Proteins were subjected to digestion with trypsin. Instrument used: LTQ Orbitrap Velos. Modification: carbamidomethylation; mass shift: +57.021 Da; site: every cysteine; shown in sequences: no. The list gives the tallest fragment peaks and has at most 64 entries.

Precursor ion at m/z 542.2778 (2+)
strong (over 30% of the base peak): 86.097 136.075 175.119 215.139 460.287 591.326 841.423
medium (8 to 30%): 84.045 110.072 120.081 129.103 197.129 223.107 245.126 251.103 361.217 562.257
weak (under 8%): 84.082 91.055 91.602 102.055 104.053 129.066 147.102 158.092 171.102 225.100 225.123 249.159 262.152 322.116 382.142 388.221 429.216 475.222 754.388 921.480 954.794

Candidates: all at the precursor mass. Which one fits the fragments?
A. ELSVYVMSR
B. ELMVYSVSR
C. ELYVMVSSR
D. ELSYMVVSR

Option D. The matched b and y ions number 4 for A, 4 for B, 3 for C and 7 for D.

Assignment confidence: very strong, 99%
Assigned peaks: 84.045 -> imm(E-H2O), 86.097 -> imm(L/I), 102.055 -> a1, 104.053 -> imm(M), 136.075 -> imm(Y), 158.092 -> y1-NH3, 175.119 -> y1, 215.139 -> a2, 223.107 -> int SY-CO, 225.123 -> b2-H2O, 245.126 -> y2-NH3, 251.103 -> int SY, 262.152 -> y2, 361.217 -> y3, 382.142 -> int SYM, 460.287 -> y4, 475.222 -> b4-H2O, 591.326 -> y5, 754.388 -> y6, 841.423 -> y7